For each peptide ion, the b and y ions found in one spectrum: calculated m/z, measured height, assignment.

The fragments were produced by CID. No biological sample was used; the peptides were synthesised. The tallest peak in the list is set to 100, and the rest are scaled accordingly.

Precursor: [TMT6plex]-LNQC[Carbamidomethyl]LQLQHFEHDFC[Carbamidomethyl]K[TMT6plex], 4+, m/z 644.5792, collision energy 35
268.657	5	y2^2
342.191	5	y3^2
343.254	14	b1
376.276	35	y1
399.704	2	y4^2
450.215	12	y8^3
457.297	16	b2
468.234	19	y5^2
492.901	2	y9^3
530.596	14	y10^3
532.755	4	y6^2
536.306	78	y2
573.282	5	y11^3
585.356	25	b3
593.305	28	b12^3
606.289	23	y7^2
610.977	10	y12^3
664.320	5	y13^3
674.819	100	y8^2
680.670	50	b14^3
683.375	81	y3
734.014	9	b15^3
738.848	27	y9^2
745.386	55	b4
756.403	7	b10^2
795.390	60	y10^2
798.402	29	y4
820.924	29	b11^2
858.471	26	b5
859.420	62	y11^2
889.454	37	b12^2
915.962	32	y12^2
935.461	11	y5
946.967	24	b13^2
986.529	28	b6
995.977	4	y13^2
1020.502	6	b14^2
1060.006	1	y14^2
1064.503	7	y6
1099.613	7	b7
1100.517	4	b15^2
1211.572	5	y7
1227.672	8	b8
1348.631	1	y8

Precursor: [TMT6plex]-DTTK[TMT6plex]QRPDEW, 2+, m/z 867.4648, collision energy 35
345.197	4	b1
594.859	9	b6^2
643.385	2	b7^2
644.846	1	y8^2
695.370	38	y9^2
700.899	100	b8^2
702.321	3	y5
765.420	15	b9^2
904.550	2	b4
1032.609	2	b5
1187.637	1	y7
1188.710	2	b6
1288.685	1	y8
1389.732	4	y9

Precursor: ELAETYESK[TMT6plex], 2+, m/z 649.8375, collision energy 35
243.134	4	b2
314.171	5	b3
376.276	63	y1
378.210	3	y4^2
428.734	5	y5^2
443.214	11	b4
463.308	79	y2
493.256	12	y6^2
528.774	18	y7^2
544.261	21	b5
585.316	29	y8^2
592.350	100	y3
707.325	21	b6
755.414	71	y4
836.367	22	b7
856.461	51	y5
923.399	12	b8
985.504	17	y6
1056.541	8	y7

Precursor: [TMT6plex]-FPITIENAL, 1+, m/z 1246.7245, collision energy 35
377.239	14	b1
474.291	5	b2
559.309	8	y5
587.375	25	b3
660.356	5	y6
688.423	42	b4
773.440	9	y7
801.507	44	b5
870.493	29	y8
930.550	67	b6
1044.593	72	b7
1115.630	100	b8

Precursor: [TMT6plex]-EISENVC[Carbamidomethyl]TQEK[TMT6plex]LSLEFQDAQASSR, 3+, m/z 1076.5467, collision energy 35
349.183	1	y3
359.213	7	b1
420.220	3	y4
472.297	7	b2
548.279	1	y5
559.329	4	b3
619.316	54	y6
688.371	8	b4
734.343	5	y7
802.414	10	b5
862.401	6	y8
888.964	30	b11^2
901.483	9	b6
904.989	10	y14^2
945.506	25	b12^2
969.510	11	y15^2
989.022	12	b13^2
1009.470	20	y9
1033.539	6	y16^2
1045.564	19	b14^2
1061.513	6	b7
1084.063	3	y17^2
1110.085	13	b15^2
1138.512	12	y10
1162.561	3	b8
1164.079	7	y18^2
1183.619	13	b16^2
1213.613	5	y19^2
1247.649	10	b17^2
1251.596	8	y11
1270.634	19	y20^2
1290.620	4	b9
1305.162	100	b18^2
1335.156	2	y21^2
1338.628	19	y12
1340.681	10	b19^2
1378.672	23	y22^2
1404.710	9	b20^2
1419.662	10	b10
1435.214	22	y23^2
1440.229	3	b21^2
1451.713	9	y13
1483.745	1	b22^2
1527.260	10	b23^2
1776.920	1	b11
1808.970	2	y14
1938.013	1	y15

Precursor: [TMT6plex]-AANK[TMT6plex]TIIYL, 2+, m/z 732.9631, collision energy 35
301.207	2	b1
372.244	1	b2
408.249	1	y3
422.276	4	b4^2
472.800	17	b5^2
486.287	2	b3
529.342	42	b6^2
585.884	100	b7^2
667.416	55	b8^2
944.593	1	b5
979.639	1	y6
1057.677	2	b6
1093.682	2	y7
1164.719	2	y8
1170.761	2	b7

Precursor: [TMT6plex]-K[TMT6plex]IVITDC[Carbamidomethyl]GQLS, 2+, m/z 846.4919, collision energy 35
507.360	2	b5^2
564.873	20	b6^2
587.428	4	b1
644.889	5	b7^2
673.399	8	b8^2
700.512	4	b2
737.429	100	b9^2
780.319	9	y7
793.971	51	b10^2
799.581	8	b3
912.665	10	b4
1013.712	3	b5
1128.739	9	b6
1288.770	1	b7
1345.791	2	b8

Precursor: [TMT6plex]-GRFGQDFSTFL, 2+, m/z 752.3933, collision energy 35
279.170	3	y2
380.218	2	y3
388.224	4	b5^2
443.293	2	b2
445.738	100	b6^2
519.272	6	b7^2
562.788	9	b8^2
590.361	4	b3
613.312	30	b9^2
614.318	3	y5
647.383	2	b4
686.846	31	b10^2
729.345	2	y6
775.441	3	b5
890.468	16	b6
1037.537	3	b7
1124.569	4	b8
1225.616	4	b9

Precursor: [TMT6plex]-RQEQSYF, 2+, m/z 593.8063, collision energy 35
329.150	15	y2
386.271	41	b1
416.182	42	y3
429.735	80	b5^2
511.267	100	b6^2
514.330	15	b2
544.240	11	y4
643.372	21	b3
673.283	1	y5
771.431	15	b4
858.463	18	b5
1021.526	10	b6

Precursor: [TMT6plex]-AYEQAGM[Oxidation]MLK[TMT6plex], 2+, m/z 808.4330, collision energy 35
301.207	29	b1
376.276	65	y1
412.732	2	y5^2
464.271	23	b2
489.360	41	y2
512.280	3	y7^2
593.313	100	b3
620.400	22	y3
658.333	14	y9^2
721.372	50	b4
767.436	52	y4
792.409	82	b5
824.457	28	y5
849.430	19	b6
895.494	27	y6
996.466	22	b7
1023.553	43	y7
1127.506	22	b8
1152.595	20	y8
1240.590	46	b9
1315.659	25	y9